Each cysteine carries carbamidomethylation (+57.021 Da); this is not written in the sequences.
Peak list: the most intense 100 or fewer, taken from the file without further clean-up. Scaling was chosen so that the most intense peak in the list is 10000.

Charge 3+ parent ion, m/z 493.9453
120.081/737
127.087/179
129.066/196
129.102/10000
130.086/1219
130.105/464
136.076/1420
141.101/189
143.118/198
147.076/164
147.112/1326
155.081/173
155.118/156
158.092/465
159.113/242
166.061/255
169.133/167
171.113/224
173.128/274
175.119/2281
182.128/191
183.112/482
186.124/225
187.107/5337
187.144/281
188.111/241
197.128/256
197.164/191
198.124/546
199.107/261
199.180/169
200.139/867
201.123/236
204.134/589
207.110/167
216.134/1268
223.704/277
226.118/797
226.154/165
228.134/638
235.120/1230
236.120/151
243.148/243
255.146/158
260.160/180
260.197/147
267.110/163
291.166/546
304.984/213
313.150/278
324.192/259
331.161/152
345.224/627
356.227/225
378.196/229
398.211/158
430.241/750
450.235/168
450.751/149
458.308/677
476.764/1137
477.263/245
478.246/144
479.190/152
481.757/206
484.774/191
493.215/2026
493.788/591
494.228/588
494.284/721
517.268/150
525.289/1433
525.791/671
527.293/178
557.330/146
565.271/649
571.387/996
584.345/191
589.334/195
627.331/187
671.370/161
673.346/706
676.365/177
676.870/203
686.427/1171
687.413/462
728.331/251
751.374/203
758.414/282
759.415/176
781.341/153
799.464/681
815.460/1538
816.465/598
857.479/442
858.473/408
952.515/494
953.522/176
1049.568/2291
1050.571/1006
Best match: KSSKPHEDIIGIR [99%]
Chemical formula: C64H110N20O20; Monoisotopic mass: 1478.8205 Da; Error: -4.4 ppm; Measured neutral mass: 1478.814 Da
Marked peaks: 175.119 y1, 345.224 y3, 458.308 y4, 571.387 y5, 686.427 y6, 815.460 y7, 952.515 y8, 476.764 y8(2+), 1049.568 y9, 525.289 y9(2+), 589.334 y10(2+), 676.365 y12(2+), 216.134 b2, 158.092 y1-NH3, 198.124 b2-H2O, 199.107 b2-NH3, 479.190 PHED internal, 477.263 y8(2+) isotope, 525.791 y9(2+) isotope, 676.870 y12(2+) isotope, 816.465 y7 isotope, 953.522 y8 isotope, 1050.571 y9 isotope

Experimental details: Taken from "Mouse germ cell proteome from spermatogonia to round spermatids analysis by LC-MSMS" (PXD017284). Origin (species): Mus musculus. Experimental condition: material: male germ cells; fraction: fraction 3. Proteins were digested with trypsin. Data were collected with HCD fragmentation on Q Exactive HF.